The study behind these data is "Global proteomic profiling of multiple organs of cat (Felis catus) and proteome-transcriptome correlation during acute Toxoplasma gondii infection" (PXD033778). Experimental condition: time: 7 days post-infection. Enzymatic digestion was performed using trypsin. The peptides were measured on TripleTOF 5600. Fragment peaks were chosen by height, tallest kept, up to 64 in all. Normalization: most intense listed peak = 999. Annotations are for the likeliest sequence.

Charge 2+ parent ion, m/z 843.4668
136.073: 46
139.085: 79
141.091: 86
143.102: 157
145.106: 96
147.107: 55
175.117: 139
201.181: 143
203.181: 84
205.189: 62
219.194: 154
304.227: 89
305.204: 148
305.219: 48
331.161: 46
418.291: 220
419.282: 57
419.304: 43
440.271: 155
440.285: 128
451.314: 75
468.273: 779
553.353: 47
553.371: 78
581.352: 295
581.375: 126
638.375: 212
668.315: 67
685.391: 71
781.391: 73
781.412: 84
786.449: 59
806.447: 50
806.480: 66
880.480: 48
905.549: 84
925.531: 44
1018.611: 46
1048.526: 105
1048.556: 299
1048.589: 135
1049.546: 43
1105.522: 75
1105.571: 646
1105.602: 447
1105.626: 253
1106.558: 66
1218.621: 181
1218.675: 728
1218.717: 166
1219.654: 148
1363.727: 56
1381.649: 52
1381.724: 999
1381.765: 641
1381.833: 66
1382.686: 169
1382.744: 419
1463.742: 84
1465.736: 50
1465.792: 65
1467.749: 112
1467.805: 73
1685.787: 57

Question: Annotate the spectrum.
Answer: 136.073 imm. Y, 175.117 y1, 440.285 a1, 468.273 b1, 553.371 a2, 581.352 b2, 638.375 b3, 668.315 y5, 781.412 y6, 806.480 b5, 880.480 y7, 905.549 b6, 1018.611 b7, 1048.556 y9, 1105.571 y10, 1218.675 y11

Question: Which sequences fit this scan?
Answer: [iTRAQ8plex]-YLGPAVLMQAYR
ID confidence: firm, 99%

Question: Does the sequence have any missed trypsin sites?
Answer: None present.